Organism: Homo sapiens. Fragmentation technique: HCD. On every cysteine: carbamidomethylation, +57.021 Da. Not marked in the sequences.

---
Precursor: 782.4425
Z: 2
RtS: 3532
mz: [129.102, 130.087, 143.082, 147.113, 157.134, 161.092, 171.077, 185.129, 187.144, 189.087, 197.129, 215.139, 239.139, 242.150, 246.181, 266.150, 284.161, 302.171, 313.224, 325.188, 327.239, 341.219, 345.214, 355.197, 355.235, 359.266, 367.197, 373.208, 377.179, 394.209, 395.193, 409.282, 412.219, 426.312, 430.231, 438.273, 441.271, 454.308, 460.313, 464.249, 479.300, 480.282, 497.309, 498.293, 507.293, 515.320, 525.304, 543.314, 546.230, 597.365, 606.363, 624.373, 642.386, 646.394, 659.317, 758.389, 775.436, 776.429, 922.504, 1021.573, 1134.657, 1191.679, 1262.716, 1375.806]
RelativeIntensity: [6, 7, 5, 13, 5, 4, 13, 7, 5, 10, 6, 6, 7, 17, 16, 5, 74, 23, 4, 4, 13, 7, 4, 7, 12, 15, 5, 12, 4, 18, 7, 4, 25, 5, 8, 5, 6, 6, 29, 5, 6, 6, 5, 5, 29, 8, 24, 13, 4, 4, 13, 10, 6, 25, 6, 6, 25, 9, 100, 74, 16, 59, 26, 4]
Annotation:
* 147.113 = y1 +K
* 246.181 = y2 +V
* 359.266 = y3 +I
* 460.313 = y4 +T
* 646.394 = y5 +W
* 775.436 = y6 +E
* 922.504 = y7 +F
* 1021.573 = y8 +V
* 1134.657 = y9 +L
* 1191.679 = y10 +G
* 1262.716 = y11 +A
* 1375.806 = y12 +L
* 189.087 = b2 +ST
* 302.171 = b3 +L
* 373.208 = b4 +A
* 430.231 = b5 +G
* 543.314 = b6 +L
* 642.386 = b7 +V
* 129.102 = y1-H2O
* 130.087 = y1-NH3
* 171.077 = b2-H2O
* 284.161 = b3-H2O
* 355.197 = b4-H2O
* 412.219 = b5-H2O
* 525.304 = b6-H2O
* 624.373 = b7-H2O
* 161.092 = a2
* 345.214 = a4
* 515.320 = a6
* 157.134 = internal-LA-CO
* 185.129 = internal-LA
* 187.144 = internal-TL-CO
* 197.129 = internal-TL-H2O
* 215.139 = internal-TL
* 242.150 = internal-LAG
* 341.219 = internal-AGLV
* 355.235 = internal-LAGL
Peptide: STLAGLVFEWTIVK
Confidence: confident
Modified residues: none | Calculated monoisotopic mass: 1562.8708 Da | Precursor mass error: -0.2 ppm | Protein's organism: Homo sapiens | Residues the ladder does not order: S1-T2